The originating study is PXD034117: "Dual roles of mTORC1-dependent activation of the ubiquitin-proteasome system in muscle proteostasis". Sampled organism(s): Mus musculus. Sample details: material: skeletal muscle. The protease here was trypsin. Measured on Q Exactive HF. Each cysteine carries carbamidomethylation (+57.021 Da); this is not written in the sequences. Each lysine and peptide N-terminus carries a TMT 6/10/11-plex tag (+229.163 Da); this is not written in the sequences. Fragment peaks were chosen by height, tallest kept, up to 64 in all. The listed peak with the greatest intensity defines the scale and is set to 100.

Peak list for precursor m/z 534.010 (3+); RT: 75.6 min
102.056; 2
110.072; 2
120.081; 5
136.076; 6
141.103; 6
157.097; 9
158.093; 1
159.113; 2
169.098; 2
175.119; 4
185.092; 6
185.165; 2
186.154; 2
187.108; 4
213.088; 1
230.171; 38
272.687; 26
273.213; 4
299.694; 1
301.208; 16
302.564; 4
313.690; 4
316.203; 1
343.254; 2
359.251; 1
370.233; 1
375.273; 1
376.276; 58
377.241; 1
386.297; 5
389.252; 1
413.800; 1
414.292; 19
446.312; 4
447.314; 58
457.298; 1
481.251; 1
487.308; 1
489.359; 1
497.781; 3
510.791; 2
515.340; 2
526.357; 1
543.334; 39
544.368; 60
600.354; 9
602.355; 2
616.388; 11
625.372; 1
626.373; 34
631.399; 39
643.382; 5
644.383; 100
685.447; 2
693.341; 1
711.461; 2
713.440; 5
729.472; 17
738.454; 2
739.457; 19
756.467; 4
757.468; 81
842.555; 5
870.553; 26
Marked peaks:
  376.28 y1
  447.31 y2
  544.37 y3
  272.69 y3^2
  631.40 y4
  316.20 y4^2
  301.21 b1
  414.29 b2
  543.33 b3
  644.38 b4
  757.47 b5
  870.55 b6
  359.25 y1-NH3
  526.36 y3-H2O
  713.44 y5-NH3
  626.37 b4-H2O
  739.46 b5-H2O
  273.21 a1
  386.30 a2
  515.34 a3
  616.39 a4
  729.47 a5
  842.56 a6
  141.10 int(PA-CO)
  157.10 int(SP-CO)
  159.11 int(VS-CO)
  169.10 int(PA)
  185.09 int(SP)
  187.11 int(VS)
  102.06 imm E
  230.17 intact tag
Candidate peptides:
* AIETLLVSPAK: 99%
Mods: only the fixed ones; Intensity explained: 90%; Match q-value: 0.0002; Protein match: Nascent polypeptide-associated complex subunit alpha, muscle-specific form (Naca, P70670); Species: Mus musculus; Precursor neutral mass: 1599.008 Da